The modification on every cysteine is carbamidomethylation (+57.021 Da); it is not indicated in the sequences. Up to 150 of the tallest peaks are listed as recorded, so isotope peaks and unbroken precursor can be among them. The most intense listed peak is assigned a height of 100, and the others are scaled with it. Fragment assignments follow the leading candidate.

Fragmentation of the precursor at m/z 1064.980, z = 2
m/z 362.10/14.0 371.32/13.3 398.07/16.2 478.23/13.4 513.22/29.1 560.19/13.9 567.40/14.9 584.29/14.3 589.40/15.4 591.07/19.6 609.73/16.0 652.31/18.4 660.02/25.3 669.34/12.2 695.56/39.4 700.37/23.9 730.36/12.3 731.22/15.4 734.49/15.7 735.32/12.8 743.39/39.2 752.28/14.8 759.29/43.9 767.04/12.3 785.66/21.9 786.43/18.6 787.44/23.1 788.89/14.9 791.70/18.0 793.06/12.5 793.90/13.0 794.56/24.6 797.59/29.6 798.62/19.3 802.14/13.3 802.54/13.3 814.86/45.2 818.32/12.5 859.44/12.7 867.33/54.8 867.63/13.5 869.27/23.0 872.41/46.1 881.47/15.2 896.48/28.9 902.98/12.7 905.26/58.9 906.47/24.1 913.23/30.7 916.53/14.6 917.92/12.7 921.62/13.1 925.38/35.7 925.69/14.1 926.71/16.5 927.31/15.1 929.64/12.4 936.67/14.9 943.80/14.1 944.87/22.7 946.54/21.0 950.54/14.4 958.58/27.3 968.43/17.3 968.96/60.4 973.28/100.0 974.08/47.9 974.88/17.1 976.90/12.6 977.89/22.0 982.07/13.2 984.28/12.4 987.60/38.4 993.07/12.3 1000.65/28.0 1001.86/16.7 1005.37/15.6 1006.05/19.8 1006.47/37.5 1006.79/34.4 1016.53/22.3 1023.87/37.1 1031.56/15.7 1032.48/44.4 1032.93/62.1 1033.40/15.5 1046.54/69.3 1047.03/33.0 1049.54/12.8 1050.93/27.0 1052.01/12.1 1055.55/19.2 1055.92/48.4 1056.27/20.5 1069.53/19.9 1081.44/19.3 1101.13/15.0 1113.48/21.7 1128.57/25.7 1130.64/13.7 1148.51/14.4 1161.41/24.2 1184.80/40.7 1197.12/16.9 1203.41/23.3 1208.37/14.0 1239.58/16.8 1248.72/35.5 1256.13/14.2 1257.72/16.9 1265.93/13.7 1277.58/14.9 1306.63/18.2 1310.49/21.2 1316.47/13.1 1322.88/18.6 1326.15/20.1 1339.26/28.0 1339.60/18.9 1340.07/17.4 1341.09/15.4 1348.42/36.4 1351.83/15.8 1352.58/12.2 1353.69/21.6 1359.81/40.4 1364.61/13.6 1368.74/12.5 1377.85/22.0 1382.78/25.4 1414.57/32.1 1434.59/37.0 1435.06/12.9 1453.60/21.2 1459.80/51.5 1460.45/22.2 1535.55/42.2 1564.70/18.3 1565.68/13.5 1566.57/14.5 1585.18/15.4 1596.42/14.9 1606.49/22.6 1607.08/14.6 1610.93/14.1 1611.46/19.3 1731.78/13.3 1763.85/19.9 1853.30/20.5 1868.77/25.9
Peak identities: y4 398.07 | y5 513.22 | b7 695.56 | b8-H2O 734.49 | b8 752.28 | y7 759.29 | y8 872.41 | b9 881.47 | y17²⁺ 916.53 | y9 987.60 | precursor-H2O²⁺ 1055.92 | b12-H2O 1239.58 | y11 1248.72 | b12 1257.72 | b13-H2O 1352.58 | b13-NH3 1353.69 | y13 1434.59 | y14 1535.55 | y15 1606.49 | b16 1731.78 | b17 1868.77
Best match: (+27.99)-IVGPQATGETCDIVM(+15.99)DHGGK (prob. 80%) or something else (prob. 20%)

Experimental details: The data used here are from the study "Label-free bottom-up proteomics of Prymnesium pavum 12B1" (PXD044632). The sample analysed here came from Prymnesium parvum. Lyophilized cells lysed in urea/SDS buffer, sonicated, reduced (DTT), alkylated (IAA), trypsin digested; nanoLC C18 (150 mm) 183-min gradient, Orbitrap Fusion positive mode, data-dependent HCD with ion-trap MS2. Sample conditions: strain: 12B1; material: lyophilized cell pellet; extract: tryptic peptides (urea/SDS lysate). Proteins were subjected to digestion with trypsin. Data were collected with CID fragmentation on Orbitrap Fusion. Fragments were measured at unit resolution, so match them within 0.5 m/z.